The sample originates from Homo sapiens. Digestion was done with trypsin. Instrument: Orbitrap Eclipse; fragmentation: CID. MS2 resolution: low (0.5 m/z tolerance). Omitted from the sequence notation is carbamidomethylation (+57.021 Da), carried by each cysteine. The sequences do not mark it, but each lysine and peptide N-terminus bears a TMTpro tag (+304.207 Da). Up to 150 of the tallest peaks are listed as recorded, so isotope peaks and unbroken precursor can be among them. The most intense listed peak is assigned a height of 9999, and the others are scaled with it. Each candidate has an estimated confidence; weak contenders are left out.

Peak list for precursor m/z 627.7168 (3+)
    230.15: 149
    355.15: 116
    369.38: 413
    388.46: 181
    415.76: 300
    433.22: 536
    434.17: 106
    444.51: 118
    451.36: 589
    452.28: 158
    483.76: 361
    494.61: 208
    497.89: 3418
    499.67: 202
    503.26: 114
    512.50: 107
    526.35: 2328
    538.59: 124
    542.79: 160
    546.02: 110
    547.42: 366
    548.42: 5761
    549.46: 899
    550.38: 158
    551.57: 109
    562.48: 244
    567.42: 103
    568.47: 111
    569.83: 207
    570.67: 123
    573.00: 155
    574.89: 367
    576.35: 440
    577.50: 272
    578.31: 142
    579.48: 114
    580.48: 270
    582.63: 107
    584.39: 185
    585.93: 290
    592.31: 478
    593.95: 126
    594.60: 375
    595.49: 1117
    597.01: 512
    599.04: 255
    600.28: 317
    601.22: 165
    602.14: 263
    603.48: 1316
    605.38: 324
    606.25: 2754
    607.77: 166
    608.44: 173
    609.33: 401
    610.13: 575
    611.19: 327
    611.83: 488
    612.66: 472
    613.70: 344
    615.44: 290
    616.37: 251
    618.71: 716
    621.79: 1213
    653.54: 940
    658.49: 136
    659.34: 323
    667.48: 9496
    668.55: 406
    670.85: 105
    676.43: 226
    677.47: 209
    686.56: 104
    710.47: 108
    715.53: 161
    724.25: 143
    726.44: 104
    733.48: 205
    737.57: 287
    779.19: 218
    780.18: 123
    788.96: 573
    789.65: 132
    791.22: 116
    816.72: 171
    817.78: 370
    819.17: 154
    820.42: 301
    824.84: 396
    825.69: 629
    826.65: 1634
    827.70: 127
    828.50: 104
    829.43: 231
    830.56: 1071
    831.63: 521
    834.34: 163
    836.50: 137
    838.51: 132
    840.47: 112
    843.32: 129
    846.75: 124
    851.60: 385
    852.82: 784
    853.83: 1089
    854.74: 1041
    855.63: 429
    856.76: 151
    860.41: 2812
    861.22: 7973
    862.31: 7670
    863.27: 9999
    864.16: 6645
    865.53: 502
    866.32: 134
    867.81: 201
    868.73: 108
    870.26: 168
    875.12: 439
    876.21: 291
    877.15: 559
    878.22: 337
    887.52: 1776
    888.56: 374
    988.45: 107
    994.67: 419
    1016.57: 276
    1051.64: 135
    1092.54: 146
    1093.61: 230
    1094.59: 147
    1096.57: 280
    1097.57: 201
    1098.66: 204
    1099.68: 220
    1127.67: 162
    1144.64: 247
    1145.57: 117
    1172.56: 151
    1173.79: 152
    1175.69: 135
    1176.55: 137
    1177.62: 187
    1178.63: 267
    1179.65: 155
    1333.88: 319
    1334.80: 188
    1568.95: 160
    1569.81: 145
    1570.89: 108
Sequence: KQEGPGQPK (confident, 99%)
Modifications: only the fixed ones; Formula: C65[13C]21H144N16[15N]6O23; Explained intensity: 31%; Backbone bonds with an ion: 8 of 8; Source protein: PRKR-interacting protein 1 (PRKRIP1, Q9H875); Position in protein: 150-158; Species: Homo sapiens; Measured neutral mass: 1880.129 Da
Peak labels: 415.76 (y5++), 451.36 (y1), 452.28 (y1 isotope), 497.89 (b3++), 526.35 (b4++), 548.42 (y2), 549.46 (y2 isotope), 574.89 (b5++), 603.48 (b6++), 621.79 (prec-H2O+++), 667.48 (b7++), 676.43 (y3), 733.48 (y4), 737.57 (b1), 830.56 (y5), 831.63 (y5 isotope), 865.53 (b2), 887.52 (y6), 888.56 (y6 isotope), 994.67 (b3), 1016.57 (y7), 1144.64 (y8), 1145.57 (y8 isotope), 1333.88 (b7), 1334.80 (b7 isotope)